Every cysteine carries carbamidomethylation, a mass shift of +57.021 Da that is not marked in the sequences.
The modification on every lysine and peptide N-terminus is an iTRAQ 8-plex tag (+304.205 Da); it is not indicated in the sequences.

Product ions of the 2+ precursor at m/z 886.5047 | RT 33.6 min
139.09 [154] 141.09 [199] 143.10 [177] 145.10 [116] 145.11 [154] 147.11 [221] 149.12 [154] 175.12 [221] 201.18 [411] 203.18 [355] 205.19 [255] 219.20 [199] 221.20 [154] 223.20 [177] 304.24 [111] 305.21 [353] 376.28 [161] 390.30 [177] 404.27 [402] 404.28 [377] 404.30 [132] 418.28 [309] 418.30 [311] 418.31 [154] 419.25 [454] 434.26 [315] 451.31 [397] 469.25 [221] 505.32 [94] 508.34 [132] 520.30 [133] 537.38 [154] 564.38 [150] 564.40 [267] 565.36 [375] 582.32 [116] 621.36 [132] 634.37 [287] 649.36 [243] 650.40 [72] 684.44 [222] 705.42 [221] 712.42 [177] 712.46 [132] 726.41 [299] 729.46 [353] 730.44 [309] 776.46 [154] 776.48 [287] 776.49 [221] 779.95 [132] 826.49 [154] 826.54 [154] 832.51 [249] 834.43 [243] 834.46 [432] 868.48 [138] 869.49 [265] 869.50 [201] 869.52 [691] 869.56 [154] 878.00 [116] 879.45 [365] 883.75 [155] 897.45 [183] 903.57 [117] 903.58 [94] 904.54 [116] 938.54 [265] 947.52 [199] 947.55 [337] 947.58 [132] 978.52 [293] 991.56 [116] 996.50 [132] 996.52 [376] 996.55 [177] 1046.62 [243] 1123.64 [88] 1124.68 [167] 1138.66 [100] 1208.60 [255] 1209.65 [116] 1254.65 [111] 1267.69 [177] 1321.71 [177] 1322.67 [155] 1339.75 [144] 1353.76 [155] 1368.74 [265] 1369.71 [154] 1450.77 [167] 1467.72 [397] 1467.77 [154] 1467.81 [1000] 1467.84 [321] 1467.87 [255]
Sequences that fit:
- VTEAEIVSMGK (99%)
Theoretical neutral mass: 1771.0011 Da | Bond coverage: 9 of 10 | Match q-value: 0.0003 | From protein: Calponin-homology (CH) domain-containing protein (FLNB, A0ABI7YC43) | Position in protein: 2171-2181 | Protein's organism: Felis catus | Measured neutral mass: 1770.995 Da | Order taken from the database: S8-M9
Fragment ions: 305.21: tag ion | 376.28: a1 | 404.28: b1 | 451.31: y1 | 505.32: b2 | 508.34: y2 | 634.37: b3 | 705.42: b4 | 726.41: y4 | 834.46: b5 | 878.00: precursor-NH3^2+ | 947.52: b6 | 1046.62: b7 | 1138.66: y8 | 1267.69: y9 | 1321.71: b10 | 1368.74: y10

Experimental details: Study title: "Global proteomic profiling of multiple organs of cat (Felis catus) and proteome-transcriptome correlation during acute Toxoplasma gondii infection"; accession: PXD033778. The biological material was derived from Felis catus. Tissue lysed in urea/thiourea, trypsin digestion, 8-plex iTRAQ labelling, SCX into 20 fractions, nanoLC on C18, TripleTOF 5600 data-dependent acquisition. Recorded for this sample: time: 7 days post-infection. enzyme=trypsin. The spectra were recorded on TripleTOF 5600.